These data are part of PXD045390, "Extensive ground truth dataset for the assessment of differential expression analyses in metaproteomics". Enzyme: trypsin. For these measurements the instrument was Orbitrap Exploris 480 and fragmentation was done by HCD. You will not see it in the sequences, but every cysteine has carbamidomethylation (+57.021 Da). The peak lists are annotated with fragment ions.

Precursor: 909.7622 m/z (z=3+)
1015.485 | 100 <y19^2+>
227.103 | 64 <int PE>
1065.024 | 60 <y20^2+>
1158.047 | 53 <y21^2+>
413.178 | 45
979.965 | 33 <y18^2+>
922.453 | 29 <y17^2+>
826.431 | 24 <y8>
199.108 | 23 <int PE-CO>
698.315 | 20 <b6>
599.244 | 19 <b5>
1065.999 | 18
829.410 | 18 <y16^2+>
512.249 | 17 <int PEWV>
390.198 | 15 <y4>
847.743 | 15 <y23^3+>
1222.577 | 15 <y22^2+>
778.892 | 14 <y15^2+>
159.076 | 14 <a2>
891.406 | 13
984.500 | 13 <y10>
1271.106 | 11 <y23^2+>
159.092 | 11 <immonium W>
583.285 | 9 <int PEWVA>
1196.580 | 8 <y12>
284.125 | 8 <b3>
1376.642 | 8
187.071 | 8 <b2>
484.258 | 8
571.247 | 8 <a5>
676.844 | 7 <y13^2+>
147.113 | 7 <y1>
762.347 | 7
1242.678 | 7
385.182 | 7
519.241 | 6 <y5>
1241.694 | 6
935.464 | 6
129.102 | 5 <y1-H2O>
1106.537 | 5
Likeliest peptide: DAPEWVADWTGFRPDSAPPIEGGEK, 0.99
Modifications: none; Matched intensity: 83%; Bond coverage: 16 of 24; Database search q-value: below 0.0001; Observed mass: 2726.265 Da; Stretches of unproven order: D1-A2, G11-F12, P14-D15, S16-A17, P18-I20, G22-E24